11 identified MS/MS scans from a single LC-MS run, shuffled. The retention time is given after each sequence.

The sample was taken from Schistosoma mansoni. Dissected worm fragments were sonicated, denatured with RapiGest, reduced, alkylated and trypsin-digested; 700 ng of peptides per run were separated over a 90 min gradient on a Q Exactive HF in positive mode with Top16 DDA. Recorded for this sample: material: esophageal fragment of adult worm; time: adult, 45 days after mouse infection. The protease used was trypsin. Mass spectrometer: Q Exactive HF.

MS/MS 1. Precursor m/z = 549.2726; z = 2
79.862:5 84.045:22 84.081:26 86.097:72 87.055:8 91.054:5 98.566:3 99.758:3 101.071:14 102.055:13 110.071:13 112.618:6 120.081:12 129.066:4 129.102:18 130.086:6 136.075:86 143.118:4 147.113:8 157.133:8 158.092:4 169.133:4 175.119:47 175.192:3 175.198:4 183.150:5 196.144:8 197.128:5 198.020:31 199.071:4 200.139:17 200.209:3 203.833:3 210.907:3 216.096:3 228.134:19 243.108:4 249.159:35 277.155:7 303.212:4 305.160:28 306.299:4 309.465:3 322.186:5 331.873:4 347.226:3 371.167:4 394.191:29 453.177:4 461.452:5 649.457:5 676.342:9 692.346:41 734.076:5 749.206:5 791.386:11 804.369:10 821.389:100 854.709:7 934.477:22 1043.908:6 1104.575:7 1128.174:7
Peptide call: YLENQQFR (prob. 0.98)
Fragment assignments:
* 84.045 = immonium E-18
* 86.097 = immonium L/I
* 87.055 = immonium N
* 101.071 = immonium Q
* 102.055 = immonium E
* 120.081 = immonium F
* 136.075 = immonium Y
* 158.092 = y1-17
* 175.119 = y1
* 243.108 = NQ internal
* 249.159 = a2
* 277.155 = b2
* 305.160 = y2-17
* 322.186 = y2
* 371.167 = NQQ internal
* 692.346 = y5
* 804.369 = y6-17
* 821.389 = y6
* 934.477 = y7
RT: 33.2 min

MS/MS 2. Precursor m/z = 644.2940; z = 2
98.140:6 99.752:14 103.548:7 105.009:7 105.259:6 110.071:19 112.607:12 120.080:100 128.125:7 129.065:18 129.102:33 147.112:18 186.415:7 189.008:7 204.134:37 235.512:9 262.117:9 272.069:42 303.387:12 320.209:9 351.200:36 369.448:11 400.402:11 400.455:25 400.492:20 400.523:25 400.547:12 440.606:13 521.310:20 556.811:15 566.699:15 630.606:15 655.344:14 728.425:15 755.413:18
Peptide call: [Gln->pyro-Glu]-QC[Carbamidomethyl]FNSFGLFGK (prob. 0.99)
Fragment assignments:
* 120.080 = immonium F
* 129.102 = y1-18
* 147.112 = y1
* 204.134 = y2
* 262.117 = FN internal
* 272.069 = b2
* 351.200 = y3
* 521.310 = y5
* 755.413 = y7
RT: 79.4 min

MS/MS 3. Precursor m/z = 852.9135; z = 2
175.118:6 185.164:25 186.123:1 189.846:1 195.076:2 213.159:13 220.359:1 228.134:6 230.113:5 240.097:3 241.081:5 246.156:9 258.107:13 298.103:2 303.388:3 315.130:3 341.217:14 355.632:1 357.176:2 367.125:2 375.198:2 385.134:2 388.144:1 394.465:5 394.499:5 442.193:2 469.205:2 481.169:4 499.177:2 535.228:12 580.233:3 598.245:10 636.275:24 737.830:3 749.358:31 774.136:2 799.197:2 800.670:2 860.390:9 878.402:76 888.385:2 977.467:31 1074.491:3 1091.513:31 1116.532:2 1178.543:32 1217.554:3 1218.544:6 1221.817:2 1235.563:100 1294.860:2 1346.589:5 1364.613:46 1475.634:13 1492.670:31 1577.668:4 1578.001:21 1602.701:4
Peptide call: IVQEGSNVELTC[Carbamidomethyl]EAR (prob. 0.99)
Fragment assignments:
* 175.118 = y1
* 185.164 = a2
* 213.159 = b2
* 228.134 = VQ internal
* 230.113 = QE-28 internal
* 240.097 = QE-18 internal
* 246.156 = y2
* 258.107 = QE internal
* 315.130 = QEG internal
* 341.217 = b3
* 357.176 = VQE internal
* 375.198 = y3
* 388.144 = EGSN internal
* 535.228 = y4
* 636.275 = y5
* 737.830 = y13-18^2
* 749.358 = y6
* 860.390 = y7-18
* 878.402 = y7
* 977.467 = y8
* 1074.491 = y9-17
* 1091.513 = y9
* 1178.543 = y10
* 1217.554 = y11-18
* 1218.544 = y11-17
* 1235.563 = y11
* 1346.589 = y12-18
* 1364.613 = y12
* 1475.634 = y13-17
* 1492.670 = y13
RT: 37.0 min

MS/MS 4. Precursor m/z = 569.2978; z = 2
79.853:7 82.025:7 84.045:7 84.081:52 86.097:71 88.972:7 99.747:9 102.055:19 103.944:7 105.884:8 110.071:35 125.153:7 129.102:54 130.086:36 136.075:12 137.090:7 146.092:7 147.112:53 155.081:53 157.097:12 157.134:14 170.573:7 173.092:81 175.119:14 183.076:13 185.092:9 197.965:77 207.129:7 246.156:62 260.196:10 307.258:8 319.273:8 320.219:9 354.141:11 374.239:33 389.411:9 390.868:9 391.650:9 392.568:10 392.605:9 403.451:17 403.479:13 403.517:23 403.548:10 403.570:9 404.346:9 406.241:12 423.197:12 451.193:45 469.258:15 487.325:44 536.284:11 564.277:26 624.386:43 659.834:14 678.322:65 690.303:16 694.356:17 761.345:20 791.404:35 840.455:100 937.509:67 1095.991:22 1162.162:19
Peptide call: EAPSEHINIK (prob. 0.99)
Fragment assignments:
* 84.045 = immonium E-18
* 84.081 = immonium K-17
* 86.097 = immonium L/I
* 102.055 = a1
* 110.071 = immonium H
* 129.102 = y1-18
* 130.086 = y1-17
* 147.112 = y1
* 157.097 = PS-28 internal
* 173.092 = a2
* 183.076 = b2-18
* 185.092 = PS internal
* 260.196 = y2
* 354.141 = SEH internal
* 374.239 = y3
* 451.193 = PSEH internal
* 469.258 = y8^2
* 487.325 = y4
* 564.277 = PSEHI internal
* 624.386 = y5
* 678.322 = PSEHIN internal
* 840.455 = y7
* 937.509 = y8
RT: 26.2 min

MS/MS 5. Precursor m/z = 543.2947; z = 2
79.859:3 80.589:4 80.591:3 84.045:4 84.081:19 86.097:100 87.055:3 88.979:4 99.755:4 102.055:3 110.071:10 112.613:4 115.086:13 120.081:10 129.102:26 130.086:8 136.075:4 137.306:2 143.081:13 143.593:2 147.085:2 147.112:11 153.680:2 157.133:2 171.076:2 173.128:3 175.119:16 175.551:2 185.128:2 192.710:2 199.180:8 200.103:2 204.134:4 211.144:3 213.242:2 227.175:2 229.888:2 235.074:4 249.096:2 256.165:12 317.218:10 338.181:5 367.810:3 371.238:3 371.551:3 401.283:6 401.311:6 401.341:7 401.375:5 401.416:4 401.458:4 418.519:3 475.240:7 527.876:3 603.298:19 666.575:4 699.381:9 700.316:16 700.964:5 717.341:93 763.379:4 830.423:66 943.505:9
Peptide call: AALLNQHYR (prob. 0.99)
Fragment assignments:
* 84.045 = immonium Q-17
* 86.097 = immonium L/I
* 87.055 = immonium N
* 110.071 = immonium H
* 115.086 = a2
* 136.075 = immonium Y
* 143.081 = b2
* 157.133 = AL-28 internal
* 175.119 = y1
* 185.128 = AL internal
* 199.180 = LL-28 internal
* 227.175 = LL internal
* 256.165 = b3
* 338.181 = y2
* 475.240 = y3
* 603.298 = y4
* 700.316 = y5-17
* 717.341 = y5
* 830.423 = y6
* 943.505 = y7
RT: 28.6 min

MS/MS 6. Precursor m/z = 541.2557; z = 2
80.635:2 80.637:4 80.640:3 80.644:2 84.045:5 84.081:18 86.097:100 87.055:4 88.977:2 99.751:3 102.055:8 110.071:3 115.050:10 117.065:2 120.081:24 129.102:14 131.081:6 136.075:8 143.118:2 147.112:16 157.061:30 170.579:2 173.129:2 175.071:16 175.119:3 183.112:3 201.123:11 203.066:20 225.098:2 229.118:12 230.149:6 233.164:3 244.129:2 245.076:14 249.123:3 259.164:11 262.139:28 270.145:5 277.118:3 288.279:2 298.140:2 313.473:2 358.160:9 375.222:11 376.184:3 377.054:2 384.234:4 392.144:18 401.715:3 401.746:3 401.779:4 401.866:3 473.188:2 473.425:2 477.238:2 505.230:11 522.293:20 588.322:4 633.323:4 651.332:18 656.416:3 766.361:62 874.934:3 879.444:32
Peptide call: SDLDEFIDK (prob. 0.99)
Fragment assignments:
* 84.045 = immonium E-18
* 84.081 = immonium K-17
* 86.097 = immonium L/I
* 102.055 = immonium E
* 120.081 = immonium F
* 129.102 = y1-18
* 147.112 = y1
* 175.071 = a2
* 201.123 = DL-28 internal
* 203.066 = b2
* 229.118 = DL internal
* 244.129 = y2-18
* 245.076 = DE internal
* 249.123 = EF-28 internal
* 262.139 = y2
* 277.118 = EF internal
* 298.140 = b3-18
* 358.160 = LDE internal
* 375.222 = y3
* 376.184 = FID internal
* 392.144 = DEF internal
* 473.188 = DLDE internal
* 505.230 = LDEF internal
* 522.293 = y4
* 633.323 = y5-18
* 651.332 = y5
* 766.361 = y6
* 879.444 = y7
RT: 52.0 min

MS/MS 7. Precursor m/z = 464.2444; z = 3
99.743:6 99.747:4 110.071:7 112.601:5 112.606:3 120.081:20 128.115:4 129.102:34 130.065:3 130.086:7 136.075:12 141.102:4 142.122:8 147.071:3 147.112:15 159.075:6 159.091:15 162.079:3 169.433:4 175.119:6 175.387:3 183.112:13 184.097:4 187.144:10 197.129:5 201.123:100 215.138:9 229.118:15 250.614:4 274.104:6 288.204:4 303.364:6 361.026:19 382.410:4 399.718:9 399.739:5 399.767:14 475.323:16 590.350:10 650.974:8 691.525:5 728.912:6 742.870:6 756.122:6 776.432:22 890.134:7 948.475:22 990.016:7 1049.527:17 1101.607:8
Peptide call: DLITGDWDSLKK (prob. 0.99)
Fragment assignments:
* 129.102 = y1-18
* 130.086 = y1-17
* 147.112 = y1
* 159.075 = TG internal
* 159.091 = immonium W
* 187.144 = IT-28 internal
* 197.129 = IT-18 internal
* 201.123 = a2
* 215.138 = IT internal
* 229.118 = b2
* 274.104 = TGD internal
* 475.323 = y4
* 590.350 = y5
* 776.432 = y6
* 948.475 = y8
* 1049.527 = y9
RT: 55.7 min

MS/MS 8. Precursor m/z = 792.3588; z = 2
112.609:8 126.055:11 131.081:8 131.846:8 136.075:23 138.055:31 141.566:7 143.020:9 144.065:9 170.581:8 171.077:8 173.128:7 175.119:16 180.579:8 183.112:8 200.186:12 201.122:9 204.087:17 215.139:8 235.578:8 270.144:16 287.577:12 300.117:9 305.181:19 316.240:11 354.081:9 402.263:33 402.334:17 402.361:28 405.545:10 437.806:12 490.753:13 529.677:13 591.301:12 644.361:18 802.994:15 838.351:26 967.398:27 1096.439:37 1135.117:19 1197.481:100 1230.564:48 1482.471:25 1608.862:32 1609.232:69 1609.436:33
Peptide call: LSSVTEEC[Carbamidomethyl]C[Carbamidomethyl]TLER (prob. 0.90)
Fragment assignments:
* 173.128 = a2
* 175.119 = y1
* 183.112 = b2-18
* 201.122 = b2
* 270.144 = b3-18
* 838.351 = y6
* 967.398 = y7
* 1096.439 = y8
* 1197.481 = y9
RT: 37.0 min

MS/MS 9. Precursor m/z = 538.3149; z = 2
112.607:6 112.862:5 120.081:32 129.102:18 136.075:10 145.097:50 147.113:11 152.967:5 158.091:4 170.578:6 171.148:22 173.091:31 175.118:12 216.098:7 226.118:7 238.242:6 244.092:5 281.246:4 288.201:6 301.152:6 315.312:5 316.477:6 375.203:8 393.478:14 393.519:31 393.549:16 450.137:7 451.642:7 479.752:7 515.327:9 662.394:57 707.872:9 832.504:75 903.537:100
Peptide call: TAAGLFNLLR (prob. 0.99)
Fragment assignments:
* 120.081 = immonium F
* 145.097 = a2
* 158.091 = y1-17
* 173.091 = b2
* 175.118 = y1
* 226.118 = b3-18
* 288.201 = y2
* 301.152 = b4
* 375.203 = LFN internal
* 515.327 = y4
* 662.394 = y5
* 832.504 = y7
* 903.537 = y8
RT: 67.1 min

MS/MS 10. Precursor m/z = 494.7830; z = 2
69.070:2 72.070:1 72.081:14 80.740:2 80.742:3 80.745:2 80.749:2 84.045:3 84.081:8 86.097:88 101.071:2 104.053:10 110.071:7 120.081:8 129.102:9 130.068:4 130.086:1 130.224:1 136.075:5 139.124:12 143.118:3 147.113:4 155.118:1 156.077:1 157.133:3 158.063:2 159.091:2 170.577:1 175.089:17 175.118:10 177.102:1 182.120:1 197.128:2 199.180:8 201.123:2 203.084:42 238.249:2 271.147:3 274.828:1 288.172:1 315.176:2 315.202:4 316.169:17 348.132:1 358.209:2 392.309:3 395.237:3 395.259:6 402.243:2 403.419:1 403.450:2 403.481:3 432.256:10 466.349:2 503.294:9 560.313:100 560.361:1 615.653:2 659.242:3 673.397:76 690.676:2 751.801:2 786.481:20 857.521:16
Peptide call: MAILGAGSLR (prob. 0.99)
Fragment assignments:
* 86.097 = immonium L/I
* 104.053 = immonium M
* 175.089 = a2
* 175.118 = y1
* 201.123 = SL internal
* 203.084 = b2
* 288.172 = a3
* 316.169 = b3
* 358.209 = y3-17
* 432.256 = y4
* 503.294 = y5
* 560.313 = y6
* 673.397 = y7
* 786.481 = y8
* 857.521 = y9
RT: 48.6 min

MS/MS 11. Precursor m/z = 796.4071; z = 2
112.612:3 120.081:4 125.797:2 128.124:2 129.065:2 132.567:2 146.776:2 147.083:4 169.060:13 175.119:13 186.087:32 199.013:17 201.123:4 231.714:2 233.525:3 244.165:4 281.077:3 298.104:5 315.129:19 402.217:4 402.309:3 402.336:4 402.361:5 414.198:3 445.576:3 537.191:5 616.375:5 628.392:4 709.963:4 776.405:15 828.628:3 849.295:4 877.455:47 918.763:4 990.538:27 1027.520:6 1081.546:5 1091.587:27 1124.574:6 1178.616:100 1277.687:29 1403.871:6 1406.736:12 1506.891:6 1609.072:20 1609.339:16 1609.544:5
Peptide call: GQEVSTLTC[Carbamidomethyl]SQLLR (prob. 0.99)
Fragment assignments:
* 169.060 = b2-17
* 175.119 = y1
* 186.087 = b2
* 298.104 = b3-17
* 315.129 = b3
* 414.198 = b4
* 616.375 = y5
* 776.405 = y6
* 877.455 = y7
* 990.538 = y8
* 1091.587 = y9
* 1178.616 = y10
* 1277.687 = y11
* 1406.736 = y12
RT: 49.1 min